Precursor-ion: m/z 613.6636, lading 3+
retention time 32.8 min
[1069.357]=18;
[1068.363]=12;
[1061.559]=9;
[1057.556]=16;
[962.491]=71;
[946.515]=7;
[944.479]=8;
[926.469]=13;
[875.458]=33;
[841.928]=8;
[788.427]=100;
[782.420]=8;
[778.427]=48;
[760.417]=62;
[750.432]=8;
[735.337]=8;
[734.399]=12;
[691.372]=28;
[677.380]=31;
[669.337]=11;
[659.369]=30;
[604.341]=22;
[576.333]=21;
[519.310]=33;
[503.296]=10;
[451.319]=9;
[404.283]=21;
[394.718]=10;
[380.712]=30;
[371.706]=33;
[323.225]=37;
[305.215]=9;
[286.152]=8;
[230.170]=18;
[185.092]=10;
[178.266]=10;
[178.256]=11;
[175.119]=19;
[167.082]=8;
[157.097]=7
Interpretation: (tmtpro)-VN(deam)GTTVSSPSTSLQR, 0.99
Mass error: -0.9 ppm
Share of listed intensity explained: 71%
Cleavages seen: 12 of 14
Organism: Mus musculus
Observed mass: 1837.969 Da
Residues whose order the peaks leave open: S12-Q14
Ions assigned:
ion	m/z
y1	175.12
y4	503.30
y5	604.34
y6	691.37
y7	788.43
y7++	394.72
y8	875.46
y9	962.49
y10	1061.56
b1	404.28
b2	519.31
b3	576.33
b4	677.38
b5	778.43
y2-NH3	286.15
y9-H2O	944.48
b4-H2O	659.37
b5-H2O	760.42
b7-H2O	946.52
a5	750.43
int SP-CO	157.10
int SP-H2O	167.08
int SP	185.09
cleaved tag	305.22

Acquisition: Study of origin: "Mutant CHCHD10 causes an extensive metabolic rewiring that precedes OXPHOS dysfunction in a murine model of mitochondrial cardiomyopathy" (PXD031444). Sample species: Mus musculus. Experimental condition: material: heart. Enzyme: trypsin. MS2 spectra: HCD, acquired on Orbitrap Fusion Lumos.